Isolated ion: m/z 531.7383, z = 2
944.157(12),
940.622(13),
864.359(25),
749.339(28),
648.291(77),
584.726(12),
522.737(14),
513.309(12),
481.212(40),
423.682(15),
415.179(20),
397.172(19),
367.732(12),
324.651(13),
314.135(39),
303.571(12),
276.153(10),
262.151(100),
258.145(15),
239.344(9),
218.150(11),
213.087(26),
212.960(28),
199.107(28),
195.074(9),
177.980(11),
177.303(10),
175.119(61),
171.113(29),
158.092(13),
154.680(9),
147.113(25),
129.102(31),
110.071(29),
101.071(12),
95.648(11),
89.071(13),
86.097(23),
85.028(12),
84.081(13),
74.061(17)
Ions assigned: y1 +R at 175.119 | y2 +S at 262.151 | y6 at 648.291 | y6(2+) at 324.651 | y7 +T at 749.339 | y8 +D at 864.359 | y9(2+) +P at 481.212 | b2 +TP at 199.107 | b3 +D at 314.135 | b4 +T at 415.179 | y1-17 at 158.092 | y8-18(2+) at 423.682 | b4-18 at 397.172 | a1 at 74.061 | a2 at 171.113 | parent-18(2+) at 522.737 | int(PD) at 213.087
Proposed sequence: TPDTPSSDSR - near certain
Modifications: none; Molecular formula: C41H67N13O20; Theoretical neutral mass: 1061.4625 Da; Mass error: -0.5 ppm; Bonds covered: 6 of 9; Protein match: Serine/threonine-protein kinase N2 (PKN2, A0A3Q1LZH0); Position in protein: 139-148; Protein's organism: Bos taurus

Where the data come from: The sample comes from Bos taurus. Enzyme: trypsin. The data come from Q Exactive HF.